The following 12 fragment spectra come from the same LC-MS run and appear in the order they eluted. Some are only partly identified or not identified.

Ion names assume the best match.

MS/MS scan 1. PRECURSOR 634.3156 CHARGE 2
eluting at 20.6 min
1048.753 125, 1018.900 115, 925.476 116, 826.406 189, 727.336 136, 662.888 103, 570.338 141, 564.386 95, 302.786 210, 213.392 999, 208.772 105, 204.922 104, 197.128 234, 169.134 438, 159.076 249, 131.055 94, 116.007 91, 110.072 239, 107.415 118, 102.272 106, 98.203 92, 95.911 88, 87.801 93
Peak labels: y6 (727.336); y7 (826.406); y8 (925.476); b2 (159.076); H immonium (110.072)
Putative peptide: SASPVVGEHQEK (0.90)
Elemental formula: C53H86N16O20; Protein match: Serine/threonine-protein kinase KIN2 (KIN2, P13186); Residues: 641-652

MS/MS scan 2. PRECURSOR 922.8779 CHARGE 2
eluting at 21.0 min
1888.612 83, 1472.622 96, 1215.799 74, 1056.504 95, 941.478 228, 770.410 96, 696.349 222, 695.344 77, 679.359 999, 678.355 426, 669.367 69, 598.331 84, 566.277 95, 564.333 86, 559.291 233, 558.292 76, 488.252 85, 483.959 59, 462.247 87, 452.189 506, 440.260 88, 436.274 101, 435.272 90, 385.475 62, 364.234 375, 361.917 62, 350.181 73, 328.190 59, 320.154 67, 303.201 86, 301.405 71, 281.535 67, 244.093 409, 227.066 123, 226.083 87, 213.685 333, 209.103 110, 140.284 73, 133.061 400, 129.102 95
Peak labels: y3 (303.201); y4 (440.260); y6 (598.331); y7 (669.367); y8 (770.410); y10 (941.478); y11 (1056.504); y15 (1472.622); b2 (244.093); y1-H2O (129.102); b2-H2O (226.083); b2-NH3 (227.066)
Putative peptide: DQEGDDEDGNTATGHGVK (0.99)
Elemental formula: C71H109N23O35; Protein match: Chromatin structure-remodeling complex protein RSC8 (RSC8, P43609); Residues: 512-529

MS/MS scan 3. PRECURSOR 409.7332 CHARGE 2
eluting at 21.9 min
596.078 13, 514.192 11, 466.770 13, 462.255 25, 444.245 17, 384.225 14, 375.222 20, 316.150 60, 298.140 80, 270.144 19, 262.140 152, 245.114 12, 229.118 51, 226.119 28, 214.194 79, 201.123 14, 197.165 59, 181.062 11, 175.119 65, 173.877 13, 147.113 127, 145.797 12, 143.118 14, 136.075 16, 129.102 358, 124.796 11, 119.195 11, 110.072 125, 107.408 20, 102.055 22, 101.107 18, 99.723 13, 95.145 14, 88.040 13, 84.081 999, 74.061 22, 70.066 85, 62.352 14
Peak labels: y1 (147.113); y2 (262.140); y3 (375.222); y4 (462.255); b4 (444.245); y1-H2O (129.102); y2-NH3 (245.114); a1 (101.107); a2 (214.194); K-NH3 immonium (84.081); D immonium (88.040)
Putative peptide: KLDSLDK (0.65); LDSKLDK (0.20)

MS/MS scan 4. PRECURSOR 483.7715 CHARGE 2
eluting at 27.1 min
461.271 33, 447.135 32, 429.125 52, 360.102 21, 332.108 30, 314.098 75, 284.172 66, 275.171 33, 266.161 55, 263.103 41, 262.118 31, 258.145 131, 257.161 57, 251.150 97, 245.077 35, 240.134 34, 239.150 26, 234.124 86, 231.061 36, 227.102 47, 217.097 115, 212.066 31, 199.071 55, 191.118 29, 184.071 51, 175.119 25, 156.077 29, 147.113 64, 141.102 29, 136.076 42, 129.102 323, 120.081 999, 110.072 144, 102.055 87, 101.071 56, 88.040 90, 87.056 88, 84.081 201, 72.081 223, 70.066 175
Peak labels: y1 (147.113); y2 (284.172); y1-H2O (129.102); y2-H2O (266.161); b2-NH3 (212.066); a1 (87.056); V immonium (72.081); K-NH3 immonium (84.081); E immonium (102.055); H immonium (110.072)
Putative peptide: NNEVLLHK (0.90)
Elemental formula: C42H71N13O13; Protein match: Factor arrest protein 8 (FAR8, Q05040); Residues: 513-520

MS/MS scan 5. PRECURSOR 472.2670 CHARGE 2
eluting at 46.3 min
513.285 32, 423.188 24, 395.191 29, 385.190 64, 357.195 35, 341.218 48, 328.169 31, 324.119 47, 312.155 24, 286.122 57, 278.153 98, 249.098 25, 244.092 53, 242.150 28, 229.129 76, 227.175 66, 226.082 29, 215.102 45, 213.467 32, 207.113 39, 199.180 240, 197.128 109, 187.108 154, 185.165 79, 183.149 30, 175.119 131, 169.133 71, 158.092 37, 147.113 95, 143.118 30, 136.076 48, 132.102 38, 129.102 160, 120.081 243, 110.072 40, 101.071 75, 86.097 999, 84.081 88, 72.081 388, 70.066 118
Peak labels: y1 (147.113); y2 (278.153); b2 (227.175); y1-H2O (129.102); y4-NH3²⁺ (229.129); a2 (199.180); int. PV-CO (169.133); int. PV (197.128); int. LQ (242.150); int. QD (244.092); int. DPV (312.155); int. PVM (328.169); P immonium (70.066); V immonium (72.081); K-NH3 immonium (84.081); L/I immonium (86.097); Q immonium (101.071)
Putative peptide: LLQDPVMK (0.80)

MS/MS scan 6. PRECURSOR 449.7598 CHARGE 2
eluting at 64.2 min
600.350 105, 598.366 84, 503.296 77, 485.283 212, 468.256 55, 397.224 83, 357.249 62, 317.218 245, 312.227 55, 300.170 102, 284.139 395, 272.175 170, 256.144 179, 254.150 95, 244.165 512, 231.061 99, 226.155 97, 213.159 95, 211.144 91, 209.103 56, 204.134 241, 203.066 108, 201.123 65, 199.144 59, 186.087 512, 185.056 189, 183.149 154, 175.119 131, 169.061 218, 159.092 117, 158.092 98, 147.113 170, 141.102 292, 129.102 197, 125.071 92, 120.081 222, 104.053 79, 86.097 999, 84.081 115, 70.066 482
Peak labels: y1 (147.113); y2 (204.134); y3 (317.218); y4 (503.296); y5 (600.350); b2 (186.087); y1-H2O (129.102); y4-H2O (485.283); b2-NH3 (169.061); a2 (158.092); int. LP-CO (183.149); int. LP (211.144); int. PW-CO (256.144); int. WL-CO (272.175); int. PW (284.139); int. WL (300.170); int. LPW (397.224); P immonium (70.066); K-NH3 immonium (84.081); L/I immonium (86.097); W immonium (159.092)
Putative peptide: ANLPWLGK (0.99)
Elemental formula: C43H67N11O10; Protein match: 26S proteasome regulatory subunit RPN2 (RPN2, P32565); Residues: 351-358

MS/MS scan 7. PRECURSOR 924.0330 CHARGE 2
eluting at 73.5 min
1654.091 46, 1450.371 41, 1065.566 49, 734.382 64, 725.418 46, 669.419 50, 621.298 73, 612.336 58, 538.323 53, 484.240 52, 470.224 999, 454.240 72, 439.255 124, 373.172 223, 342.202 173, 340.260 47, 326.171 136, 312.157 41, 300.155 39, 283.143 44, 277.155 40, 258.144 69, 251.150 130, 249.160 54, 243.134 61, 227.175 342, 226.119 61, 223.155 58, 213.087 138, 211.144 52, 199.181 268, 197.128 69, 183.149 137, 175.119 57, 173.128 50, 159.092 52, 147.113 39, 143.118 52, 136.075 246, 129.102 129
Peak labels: none
Putative peptide: no confident match

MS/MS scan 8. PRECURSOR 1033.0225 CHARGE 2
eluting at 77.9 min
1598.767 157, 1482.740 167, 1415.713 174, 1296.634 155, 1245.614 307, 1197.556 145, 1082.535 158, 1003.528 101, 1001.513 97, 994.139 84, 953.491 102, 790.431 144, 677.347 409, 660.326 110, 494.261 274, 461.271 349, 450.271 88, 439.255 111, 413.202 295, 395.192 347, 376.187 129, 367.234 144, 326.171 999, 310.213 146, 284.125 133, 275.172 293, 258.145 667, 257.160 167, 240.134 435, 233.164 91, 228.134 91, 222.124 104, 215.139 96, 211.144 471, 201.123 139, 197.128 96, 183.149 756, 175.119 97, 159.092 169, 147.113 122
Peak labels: y1 (147.113); y2 (275.172); y4 (461.271); y6 (677.347); y7 (790.431); y8 (953.491); y9 (1082.535); y10 (1197.556); y11 (1296.634); y13 (1482.740); b2 (258.145); y2-H2O (257.160); y6-NH3 (660.326); b2-H2O (240.134); b4-H2O (450.271); int. PID (326.171); int. PIDS (413.202)
Putative peptide: EKPIDSVVDEYLSESVQK (0.99)
Elemental formula: C90H145N21O34; Protein match: Serine/threonine-protein kinase YPK1 (YPK1, P12688); Residues: 639-656

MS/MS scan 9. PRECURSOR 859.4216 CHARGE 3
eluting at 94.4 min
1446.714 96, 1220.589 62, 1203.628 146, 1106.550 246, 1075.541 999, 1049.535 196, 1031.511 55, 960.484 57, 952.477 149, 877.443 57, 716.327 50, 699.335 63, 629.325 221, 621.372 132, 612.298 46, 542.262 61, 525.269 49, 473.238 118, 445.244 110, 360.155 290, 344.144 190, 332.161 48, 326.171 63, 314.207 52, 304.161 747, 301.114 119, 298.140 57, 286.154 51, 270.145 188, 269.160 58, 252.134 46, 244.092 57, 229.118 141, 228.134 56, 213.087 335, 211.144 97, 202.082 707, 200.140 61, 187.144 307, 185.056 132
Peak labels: y2 (304.161); y5 (629.325); y7 (877.443); y9 (1075.541); y10 (1203.628); y12 (1446.714); b2 (202.082); y2-H2O (286.154); y5-NH3 (612.298); y8-H2O (960.484); b2-NH3 (185.056); b3-NH3 (298.140); int. NI-CO (200.140); int. LP (211.144); int. PD (213.087); int. NI (228.134); int. ID (229.118); int. NE (244.092); int. DLP (326.171); int. IDD (344.144); int. PDF (360.155); int. LPDF (473.238); int. PDFLNE (716.327)
Putative peptide: SNIDDLPDFLNEKPTFTPLDER (0.90)
Elemental formula: C114H174N28O40; Protein match: SAGA complex subunit HFI1 (HFI1, Q12060); Residues: 448-469

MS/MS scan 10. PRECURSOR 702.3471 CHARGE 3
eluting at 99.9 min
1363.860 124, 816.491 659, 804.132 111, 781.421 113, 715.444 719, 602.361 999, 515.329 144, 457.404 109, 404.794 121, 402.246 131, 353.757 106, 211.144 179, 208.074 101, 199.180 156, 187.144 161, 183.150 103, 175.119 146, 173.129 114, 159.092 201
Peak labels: y1 (175.119); y3 (402.246); y4 (515.329); y5 (602.361); y6 (715.444); y7 (816.491)
Putative peptide: VPMTEEELDNMTLSLINR (0.90)
Elemental formula: C88H149N23O32S2; Protein match: Iron-sulfur cluster biogenesis chaperone, mitochondrial (SSQ1, Q05931); Residues: 334-351

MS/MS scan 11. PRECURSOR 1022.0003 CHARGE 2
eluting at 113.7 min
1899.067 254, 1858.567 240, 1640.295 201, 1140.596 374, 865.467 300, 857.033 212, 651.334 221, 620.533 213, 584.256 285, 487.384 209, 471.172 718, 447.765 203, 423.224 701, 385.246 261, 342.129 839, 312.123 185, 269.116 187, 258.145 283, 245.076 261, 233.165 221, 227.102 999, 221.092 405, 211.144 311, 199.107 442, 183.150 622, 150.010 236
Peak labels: y3 (423.224); y5 (651.334); y7 (865.467); y9 (1140.596); b2 (221.092); y2-H2O (258.145); int. PED (342.129); int. PEDE (471.172); int. PEDEL (584.256)
Putative peptide: YGVPEDELFQTIDLFEK (0.90)
Elemental formula: C95H139N19O31; Protein match: Transgelin (SCP1, Q08873); Residues: 103-119

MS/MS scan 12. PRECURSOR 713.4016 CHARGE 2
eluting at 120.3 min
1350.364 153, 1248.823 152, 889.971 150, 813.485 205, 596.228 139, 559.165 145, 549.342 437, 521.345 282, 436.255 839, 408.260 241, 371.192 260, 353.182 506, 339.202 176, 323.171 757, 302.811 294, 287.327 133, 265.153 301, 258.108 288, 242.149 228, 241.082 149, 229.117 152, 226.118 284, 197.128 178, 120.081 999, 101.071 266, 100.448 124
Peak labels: none
Putative peptide: no peptide assigned

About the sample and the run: Sample origin: Saccharomyces cerevisiae. Recorded for this sample: medium: YPD. Proteins were digested with trypsin. Acquisition instrument: Q Exactive HF.